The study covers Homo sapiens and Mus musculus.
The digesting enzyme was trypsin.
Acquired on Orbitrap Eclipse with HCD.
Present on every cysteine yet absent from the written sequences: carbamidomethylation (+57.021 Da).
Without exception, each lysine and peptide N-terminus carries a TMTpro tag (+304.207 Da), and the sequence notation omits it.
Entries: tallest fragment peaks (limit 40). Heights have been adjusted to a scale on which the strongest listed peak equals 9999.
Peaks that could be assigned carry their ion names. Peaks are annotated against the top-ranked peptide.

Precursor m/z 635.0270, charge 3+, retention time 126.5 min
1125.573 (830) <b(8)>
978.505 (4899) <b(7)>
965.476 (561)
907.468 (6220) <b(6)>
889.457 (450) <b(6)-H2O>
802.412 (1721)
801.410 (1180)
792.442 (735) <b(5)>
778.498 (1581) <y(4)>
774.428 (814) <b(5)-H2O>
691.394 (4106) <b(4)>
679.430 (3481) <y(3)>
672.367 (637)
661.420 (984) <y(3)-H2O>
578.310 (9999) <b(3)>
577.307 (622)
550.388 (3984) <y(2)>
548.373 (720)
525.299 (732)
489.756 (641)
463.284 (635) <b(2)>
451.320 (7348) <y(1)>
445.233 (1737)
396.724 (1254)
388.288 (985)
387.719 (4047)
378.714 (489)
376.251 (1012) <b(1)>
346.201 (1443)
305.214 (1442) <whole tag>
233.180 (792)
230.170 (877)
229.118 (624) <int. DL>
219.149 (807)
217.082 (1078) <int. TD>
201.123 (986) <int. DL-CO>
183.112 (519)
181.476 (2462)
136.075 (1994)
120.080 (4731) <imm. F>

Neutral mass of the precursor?
With 1.00728 as the proton mass, (m/z − 1.00728) × 3 = 1902.059 Da.

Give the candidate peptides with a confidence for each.
ASDLTDAFVEVK - 99%